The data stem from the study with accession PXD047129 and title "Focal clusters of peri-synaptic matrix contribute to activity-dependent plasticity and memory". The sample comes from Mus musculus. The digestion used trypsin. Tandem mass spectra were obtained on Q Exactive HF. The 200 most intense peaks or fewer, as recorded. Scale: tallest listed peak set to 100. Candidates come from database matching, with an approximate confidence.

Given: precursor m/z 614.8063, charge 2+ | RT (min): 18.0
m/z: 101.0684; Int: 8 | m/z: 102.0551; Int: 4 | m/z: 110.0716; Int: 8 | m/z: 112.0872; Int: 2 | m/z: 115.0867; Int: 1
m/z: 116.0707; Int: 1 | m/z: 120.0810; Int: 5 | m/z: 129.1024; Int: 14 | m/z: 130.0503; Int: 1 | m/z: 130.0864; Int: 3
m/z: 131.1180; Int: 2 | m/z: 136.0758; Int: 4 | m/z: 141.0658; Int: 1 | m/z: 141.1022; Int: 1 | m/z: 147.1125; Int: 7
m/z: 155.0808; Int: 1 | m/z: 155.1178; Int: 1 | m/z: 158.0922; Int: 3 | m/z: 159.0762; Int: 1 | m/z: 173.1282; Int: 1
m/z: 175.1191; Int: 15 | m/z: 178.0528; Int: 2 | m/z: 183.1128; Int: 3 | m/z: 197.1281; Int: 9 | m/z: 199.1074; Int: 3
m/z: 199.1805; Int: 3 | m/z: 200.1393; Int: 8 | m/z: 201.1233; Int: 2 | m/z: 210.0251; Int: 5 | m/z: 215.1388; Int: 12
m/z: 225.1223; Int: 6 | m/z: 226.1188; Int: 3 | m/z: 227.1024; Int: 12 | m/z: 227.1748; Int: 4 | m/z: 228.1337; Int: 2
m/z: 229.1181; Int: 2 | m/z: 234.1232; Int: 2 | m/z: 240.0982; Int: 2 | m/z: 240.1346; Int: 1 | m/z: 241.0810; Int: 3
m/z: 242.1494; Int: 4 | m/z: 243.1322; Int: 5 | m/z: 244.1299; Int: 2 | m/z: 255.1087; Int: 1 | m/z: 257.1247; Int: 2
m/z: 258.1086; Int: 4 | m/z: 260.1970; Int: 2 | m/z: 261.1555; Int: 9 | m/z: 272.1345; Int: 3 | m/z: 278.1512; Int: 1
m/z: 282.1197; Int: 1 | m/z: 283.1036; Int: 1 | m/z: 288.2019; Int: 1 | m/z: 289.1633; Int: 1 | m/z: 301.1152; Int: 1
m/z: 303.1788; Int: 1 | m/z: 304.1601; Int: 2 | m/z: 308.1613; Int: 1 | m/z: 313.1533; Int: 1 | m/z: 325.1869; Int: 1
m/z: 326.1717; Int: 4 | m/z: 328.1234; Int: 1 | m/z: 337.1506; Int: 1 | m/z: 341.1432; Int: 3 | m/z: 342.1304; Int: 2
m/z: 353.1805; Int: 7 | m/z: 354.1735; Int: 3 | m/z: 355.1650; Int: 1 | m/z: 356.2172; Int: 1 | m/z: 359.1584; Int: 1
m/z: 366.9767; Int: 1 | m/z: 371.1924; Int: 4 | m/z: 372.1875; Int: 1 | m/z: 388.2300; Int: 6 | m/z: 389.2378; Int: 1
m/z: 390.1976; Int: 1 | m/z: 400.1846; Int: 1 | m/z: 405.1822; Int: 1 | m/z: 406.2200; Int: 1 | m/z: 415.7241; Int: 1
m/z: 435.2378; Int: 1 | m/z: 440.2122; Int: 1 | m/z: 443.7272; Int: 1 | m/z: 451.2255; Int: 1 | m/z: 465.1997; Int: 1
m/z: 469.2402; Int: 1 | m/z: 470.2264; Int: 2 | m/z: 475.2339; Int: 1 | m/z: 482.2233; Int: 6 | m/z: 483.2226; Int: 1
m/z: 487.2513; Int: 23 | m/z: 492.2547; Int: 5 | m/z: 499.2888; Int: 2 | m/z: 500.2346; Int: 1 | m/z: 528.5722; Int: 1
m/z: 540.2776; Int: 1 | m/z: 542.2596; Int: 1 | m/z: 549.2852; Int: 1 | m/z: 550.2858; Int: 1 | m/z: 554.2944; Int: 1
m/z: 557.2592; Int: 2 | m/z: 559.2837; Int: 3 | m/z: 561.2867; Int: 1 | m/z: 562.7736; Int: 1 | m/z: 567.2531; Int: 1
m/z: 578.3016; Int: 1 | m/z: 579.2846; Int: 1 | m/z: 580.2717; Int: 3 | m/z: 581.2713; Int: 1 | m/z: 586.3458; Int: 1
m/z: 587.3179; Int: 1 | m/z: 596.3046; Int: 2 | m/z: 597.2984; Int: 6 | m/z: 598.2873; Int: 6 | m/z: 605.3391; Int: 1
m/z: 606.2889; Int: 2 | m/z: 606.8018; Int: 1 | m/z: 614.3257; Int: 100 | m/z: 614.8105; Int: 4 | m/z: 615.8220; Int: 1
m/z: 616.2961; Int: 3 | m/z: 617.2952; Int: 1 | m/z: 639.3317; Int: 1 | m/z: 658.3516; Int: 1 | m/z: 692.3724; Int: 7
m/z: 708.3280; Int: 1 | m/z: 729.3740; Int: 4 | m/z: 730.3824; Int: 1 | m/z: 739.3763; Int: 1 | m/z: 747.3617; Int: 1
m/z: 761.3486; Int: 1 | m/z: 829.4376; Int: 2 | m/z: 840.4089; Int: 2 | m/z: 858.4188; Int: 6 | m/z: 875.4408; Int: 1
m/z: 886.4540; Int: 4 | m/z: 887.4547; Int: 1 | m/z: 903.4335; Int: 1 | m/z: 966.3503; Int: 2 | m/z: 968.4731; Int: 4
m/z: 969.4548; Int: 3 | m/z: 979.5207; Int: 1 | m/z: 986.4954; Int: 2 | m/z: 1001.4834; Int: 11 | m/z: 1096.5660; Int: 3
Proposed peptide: ELQELEPENK - 0.99
Mods: none; Precursor mass error: -0.2 ppm; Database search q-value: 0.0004; Protein: Geranylgeranyl transferase type-2 subunit alpha (Rabggta, Q9JHK4); Taxon: Mus musculus; Precursor neutral mass: 1227.598 Da
Annotation:
y1 147.11
y2 261.16
y3 390.20
y4 487.25
y6 729.37
y7 858.42
y9++ 550.29
b2 243.13
b3 371.19
b4 500.23
y1-H2O 129.10
y1-NH3 130.09
y2-NH3 244.13
y3-H2O 372.19
y4-H2O 469.24
y4-NH3 470.23
y5-H2O 598.29
y7-H2O 840.41
y8-NH3 969.45
b2-H2O 225.12
b3-H2O 353.18
b4-H2O 482.22
a1 102.06
a2 215.14
precursor-NH3++ 606.29
precursor++ 614.81
internal PEN 341.14
b4-H2O isotope 483.22
y6 isotope 730.38